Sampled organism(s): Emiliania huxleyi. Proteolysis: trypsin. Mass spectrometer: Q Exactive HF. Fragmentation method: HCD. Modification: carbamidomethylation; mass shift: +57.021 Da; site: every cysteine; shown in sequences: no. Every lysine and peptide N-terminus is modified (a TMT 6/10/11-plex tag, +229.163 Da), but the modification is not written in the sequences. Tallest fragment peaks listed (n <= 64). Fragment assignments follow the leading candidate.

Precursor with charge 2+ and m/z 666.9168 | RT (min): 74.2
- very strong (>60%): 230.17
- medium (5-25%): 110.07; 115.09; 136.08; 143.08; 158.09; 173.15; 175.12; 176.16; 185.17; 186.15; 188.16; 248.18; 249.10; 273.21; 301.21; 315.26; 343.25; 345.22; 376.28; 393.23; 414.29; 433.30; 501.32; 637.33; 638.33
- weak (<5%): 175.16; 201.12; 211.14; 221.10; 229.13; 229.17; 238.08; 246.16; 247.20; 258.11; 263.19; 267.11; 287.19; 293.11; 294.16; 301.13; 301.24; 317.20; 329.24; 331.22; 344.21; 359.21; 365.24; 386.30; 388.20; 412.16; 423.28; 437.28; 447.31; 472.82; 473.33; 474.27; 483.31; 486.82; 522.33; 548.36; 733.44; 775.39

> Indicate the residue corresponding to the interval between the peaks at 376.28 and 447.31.
The residue mass of alanine (A) is 71.04, which matches the gap of 71.03.

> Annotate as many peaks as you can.
376.28 (y1 +K), 447.31 (y2 +A), 548.36 (y3 +T), 733.44 (y6 +GGA), 343.25 (b1 +L), 414.29 (b2 +A), 501.32 (b3 +S), 483.31 (b3-H2O), 315.26 (a1), 386.30 (a2), 473.33 (a3), 230.17 (intact tag)

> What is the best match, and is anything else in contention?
{"LASVGGATAK": "secure"}

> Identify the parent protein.
Uroporphyrinogen-III synthase (EHUX00137_LOCUS1093, A0A6V2KVY0), residues 110 to 119; number of other genes with the same peptide: 2.